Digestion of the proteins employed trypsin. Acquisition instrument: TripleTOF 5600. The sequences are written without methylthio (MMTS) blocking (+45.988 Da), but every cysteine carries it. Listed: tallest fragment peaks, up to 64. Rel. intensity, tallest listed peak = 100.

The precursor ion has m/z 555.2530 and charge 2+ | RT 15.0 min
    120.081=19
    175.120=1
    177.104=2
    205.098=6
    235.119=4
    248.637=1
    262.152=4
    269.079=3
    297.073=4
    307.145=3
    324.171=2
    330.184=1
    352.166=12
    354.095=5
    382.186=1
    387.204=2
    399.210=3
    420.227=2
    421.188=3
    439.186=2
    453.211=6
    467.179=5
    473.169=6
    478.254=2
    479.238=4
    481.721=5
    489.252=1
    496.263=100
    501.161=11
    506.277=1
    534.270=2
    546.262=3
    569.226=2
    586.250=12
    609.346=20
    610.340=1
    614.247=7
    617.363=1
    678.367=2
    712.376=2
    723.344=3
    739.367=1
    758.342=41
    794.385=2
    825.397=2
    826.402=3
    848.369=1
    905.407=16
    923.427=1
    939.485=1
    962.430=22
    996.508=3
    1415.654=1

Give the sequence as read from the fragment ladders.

The precursor ion (m/z 555.2530, charge 2+) has a neutral mass of 1108.491 Da.

y series read C-terminus first; origin at water plus a proton (19.018):
y1 175.120: +156.102 = R
y2 262.152: +87.032 = S
y3 399.210: +137.058 = H
y4 496.263: +97.053 = P
y5 609.346: +113.083 = L/I
y6 758.342: +148.996 = C(+45.99)
y7 905.407: +147.065 = F
y8 962.430: +57.023 = G
Last y ion to whole peptide (MH+): 147.07 = F

b series (read from the N-terminus; start 1.007, a proton):
b2 205.098: +204.091 = a gap that could be F + G
b3 352.166: +147.068 = F
b4 501.161: +148.995 = C(+45.99)
b5 614.247: +113.086 = L/I
b7 848.369: +234.122 = a gap that could be H + P
Mass difference, last b ion to MH+ minus H2O: 243.12 = a gap that could be D + K, or G + W, or R + S

So the match is FGFCIPHSR, and its mass works out to 1108.495 Da. The mass differences alone cannot distinguish L from I.

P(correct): 99%
Assigned peaks: 120.081 (imm. F), 175.120 (y1), 177.104 (a2), 205.098 (b2), 235.119 (int. PH), 248.637 (y4²⁺), 262.152 (y2), 269.079 (int. FC-CO), 297.073 (int. FC), 324.171 (a3), 352.166 (b3), 354.095 (int. GFC), 382.186 (y3-NH3), 399.210 (y3), 453.211 (y7²⁺), 467.179 (int. GFCI), 473.169 (a4), 478.254 (y4-H2O), 479.238 (y4-NH3), 481.721 (y8²⁺), 496.263 (y4), 501.161 (b4), 586.250 (a5), 609.346 (y5), 614.247 (b5), 758.342 (y6), 848.369 (b7), 905.407 (y7), 962.430 (y8)